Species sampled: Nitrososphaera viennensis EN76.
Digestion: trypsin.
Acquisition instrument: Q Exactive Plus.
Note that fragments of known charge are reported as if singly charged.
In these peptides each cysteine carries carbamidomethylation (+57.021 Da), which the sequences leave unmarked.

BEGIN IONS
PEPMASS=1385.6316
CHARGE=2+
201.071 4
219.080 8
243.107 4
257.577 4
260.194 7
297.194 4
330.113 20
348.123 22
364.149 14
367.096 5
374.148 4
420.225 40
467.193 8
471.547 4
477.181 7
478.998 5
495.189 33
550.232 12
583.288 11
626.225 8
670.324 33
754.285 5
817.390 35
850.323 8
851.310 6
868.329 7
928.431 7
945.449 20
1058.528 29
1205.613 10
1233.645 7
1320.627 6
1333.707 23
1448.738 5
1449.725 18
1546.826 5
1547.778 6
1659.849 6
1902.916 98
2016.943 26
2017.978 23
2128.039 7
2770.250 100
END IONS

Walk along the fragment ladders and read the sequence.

The precursor at m/z 1385.6316 with charge 2+ has a neutral mass of 2769.249 Da.

y ladder, starting at 19.018 for water plus a proton, read from the C-terminus:
y2 260.194: +241.176 = tentatively K + L/I, order unknown
y3 420.225: +160.031 = C(+57.02)
y4 583.288: +163.063 = Y
y5 670.324: +87.036 = S
y6 817.390: +147.066 = F
y7 945.449: +128.059 = Q
y8 1058.528: +113.079 = L/I
y9 1205.613: +147.085 = F
y10 1333.707: +128.094 = K
y11 1448.738: +115.031 = D
Final y -> MH+: 1321.52 = an unread stretch

b series, N-terminal end first, starting from the mass of a proton (1.007):
b2 219.080: +218.073 = tentatively A + M(+15.99), or M + S, order unknown
b3 348.123: +129.043 = E
b4 495.189: +147.066 = F
b5 626.225: +131.036 = M
b6 754.285: +128.060 = Q
b7 868.329: +114.044 = N

Across the two ladders, b 868.329 to the complement of y 1448.738: 454.20 = an unread stretch

These singly charged ions give only part of the sequence: [218.073]EFMQN[454.20]DKFLQFSYC[241.176]. Any L could be I.

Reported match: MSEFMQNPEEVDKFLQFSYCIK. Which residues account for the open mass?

MS weighs 218.073, for the gap of 218.073.
PEEV weighs 454.206, for the gap of 454.20.
IK weighs 241.179, for the gap of 241.176.
Its calculated mass is 2769.249 Da, and the precursor gives 2769.249.

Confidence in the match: secure, 99%
Peak labels:
precursor 2770.250
y15 1902.916
y3 420.225
y6 817.390
b4 495.189
y5 670.324
y8 1058.528
y16 2016.943
y10 1333.707
b3 348.123
b3-H2O 330.113
y7 945.449
internal SEF 364.149
y4 583.288
y9 1205.613
b7-H2O 850.323
a4 467.193
b2 219.080
b5 626.225
y7-NH3 928.431
y2 260.194
b4-H2O 477.181
y17-NH3 2128.039
b7 868.329
y12 1547.778
b7-NH3 851.310
b6 754.285
y11 1448.738
internal QN 243.107
internal MQN 374.148
b2-H2O 201.071